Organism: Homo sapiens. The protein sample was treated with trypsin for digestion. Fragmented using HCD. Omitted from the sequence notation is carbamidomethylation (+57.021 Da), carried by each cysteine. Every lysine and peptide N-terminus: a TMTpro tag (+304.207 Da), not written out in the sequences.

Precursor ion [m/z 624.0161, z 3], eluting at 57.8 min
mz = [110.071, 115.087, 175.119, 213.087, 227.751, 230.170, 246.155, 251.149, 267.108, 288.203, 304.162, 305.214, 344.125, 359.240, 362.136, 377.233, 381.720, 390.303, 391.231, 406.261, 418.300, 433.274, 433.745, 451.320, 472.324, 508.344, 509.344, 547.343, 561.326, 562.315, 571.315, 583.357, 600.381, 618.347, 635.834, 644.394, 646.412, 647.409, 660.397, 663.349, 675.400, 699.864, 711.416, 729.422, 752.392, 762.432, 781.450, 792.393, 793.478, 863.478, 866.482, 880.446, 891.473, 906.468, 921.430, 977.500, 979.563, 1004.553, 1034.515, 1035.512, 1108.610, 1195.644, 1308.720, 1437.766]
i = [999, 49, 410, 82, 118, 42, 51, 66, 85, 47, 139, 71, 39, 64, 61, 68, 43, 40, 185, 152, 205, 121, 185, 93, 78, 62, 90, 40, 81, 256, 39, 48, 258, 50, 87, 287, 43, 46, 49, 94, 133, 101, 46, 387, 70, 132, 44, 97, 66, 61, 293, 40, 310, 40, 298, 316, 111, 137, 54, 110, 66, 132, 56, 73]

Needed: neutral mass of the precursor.
1869.026 Da; that is (m/z − 1.00728) times 3.

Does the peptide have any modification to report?
No, none to report.

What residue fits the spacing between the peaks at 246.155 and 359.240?
A difference of 113.085 is observed; it matches leucine or isoleucine (L/I), residue mass 113.084.

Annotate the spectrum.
[(110.071, "immonium H"), (175.119, "y1"), (246.155, "y2"), (251.149, "internal-LH"), (267.108, "internal-HE"), (305.214, "whole tag"), (359.240, "y3"), (433.274, "b1"), (433.745, "y7++"), (472.324, "y4"), (562.315, "b2"), (571.315, "b7++"), (583.357, "y5-NH3"), (600.381, "y5"), (618.347, "prec-NH3+++"), (635.834, "b8++"), (647.409, "a3"), (675.400, "b3"), (699.864, "b9++"), (711.416, "y6-H2O"), (729.422, "y6"), (762.432, "b4"), (863.478, "a5"), (866.482, "y7"), (891.473, "b5"), (979.563, "y8"), (1004.553, "b6"), (1108.610, "y9"), (1195.644, "y10"), (1308.720, "y11"), (1437.766, "y12")]

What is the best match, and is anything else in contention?
QELSELHEQLLAR
Posterior probability: 0.99